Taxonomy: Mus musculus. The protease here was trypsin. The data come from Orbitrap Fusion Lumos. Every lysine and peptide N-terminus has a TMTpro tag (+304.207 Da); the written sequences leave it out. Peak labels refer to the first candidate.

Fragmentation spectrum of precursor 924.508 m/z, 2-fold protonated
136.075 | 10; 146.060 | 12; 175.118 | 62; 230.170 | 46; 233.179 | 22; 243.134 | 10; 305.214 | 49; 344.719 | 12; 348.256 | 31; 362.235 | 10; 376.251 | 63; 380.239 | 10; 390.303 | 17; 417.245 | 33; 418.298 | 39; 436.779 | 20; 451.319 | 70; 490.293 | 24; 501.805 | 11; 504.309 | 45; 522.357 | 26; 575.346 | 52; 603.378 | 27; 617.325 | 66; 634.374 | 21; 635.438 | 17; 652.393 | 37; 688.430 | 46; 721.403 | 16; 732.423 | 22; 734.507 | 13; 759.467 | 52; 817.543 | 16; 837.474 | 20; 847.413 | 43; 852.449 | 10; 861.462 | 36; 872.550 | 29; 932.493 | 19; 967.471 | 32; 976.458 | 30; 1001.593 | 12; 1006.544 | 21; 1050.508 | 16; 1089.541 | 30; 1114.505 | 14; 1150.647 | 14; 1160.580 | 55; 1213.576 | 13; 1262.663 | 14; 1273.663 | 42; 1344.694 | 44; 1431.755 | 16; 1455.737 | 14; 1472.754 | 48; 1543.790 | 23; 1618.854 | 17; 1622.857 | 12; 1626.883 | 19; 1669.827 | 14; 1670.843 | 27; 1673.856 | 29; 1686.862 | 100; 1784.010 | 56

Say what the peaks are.
175.118 = y1 +R; 417.245 = y3 +LE; 617.325 = y5 +AE; 847.413 = y7 +TE; 976.458 = y8 +E; 1089.541 = y9 +I; 1160.580 = y10 +A; 1273.663 = y11 +L; 1344.694 = y12 +A; 1472.754 = y13 +Q; 376.251 = b1 +A; 504.309 = b2 +Q; 575.346 = b3 +A; 688.430 = b4 +L; 759.467 = b5 +A; 872.550 = b6 +I; 1001.593 = b7 +E; 1431.755 = b11; 1455.737 = y13-NH3; 348.256 = a1; 243.134 = internal-IE; 305.214 = whole tag

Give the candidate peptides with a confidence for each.
AQALAIETEAELER - 0.99

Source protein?
Major vault protein (Mvp, Q9EQK5), residues 748 to 761.

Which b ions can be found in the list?
b1, b2, b3, b4, b5, b6, b7 and b11.